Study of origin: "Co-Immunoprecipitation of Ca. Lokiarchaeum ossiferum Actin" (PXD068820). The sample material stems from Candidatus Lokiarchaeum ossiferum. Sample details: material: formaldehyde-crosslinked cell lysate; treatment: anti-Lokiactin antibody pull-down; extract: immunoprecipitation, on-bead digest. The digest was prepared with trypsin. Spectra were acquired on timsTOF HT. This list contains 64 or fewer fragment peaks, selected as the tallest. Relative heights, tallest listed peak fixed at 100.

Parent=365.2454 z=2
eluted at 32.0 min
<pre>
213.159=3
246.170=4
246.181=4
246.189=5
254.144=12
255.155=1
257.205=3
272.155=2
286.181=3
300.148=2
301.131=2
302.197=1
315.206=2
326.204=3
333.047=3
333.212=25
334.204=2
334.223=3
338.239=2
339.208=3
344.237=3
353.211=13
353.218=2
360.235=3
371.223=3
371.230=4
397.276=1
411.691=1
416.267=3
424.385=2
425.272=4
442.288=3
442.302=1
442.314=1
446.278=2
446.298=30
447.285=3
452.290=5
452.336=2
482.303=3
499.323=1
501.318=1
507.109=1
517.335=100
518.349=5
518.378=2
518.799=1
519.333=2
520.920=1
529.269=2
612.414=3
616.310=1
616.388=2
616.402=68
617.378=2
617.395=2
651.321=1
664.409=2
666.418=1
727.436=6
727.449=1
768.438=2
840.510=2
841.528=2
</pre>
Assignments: b2 = 213.159, y2 = 246.181, y3 = 333.212, int(VAIS) = 371.230, b4 = 397.276, y4 = 446.298, y5-H2O = 499.323, y5 = 517.335, y6 = 616.402
Candidate peptides:
1. LVAISVK, firm, 98%
Modifications: none
Formula: C34H64N8O9
Calculated monoisotopic mass: 728.4796 Da
Measured neutral mass: 728.476 Da
Residues the ladder does not order: V6-K7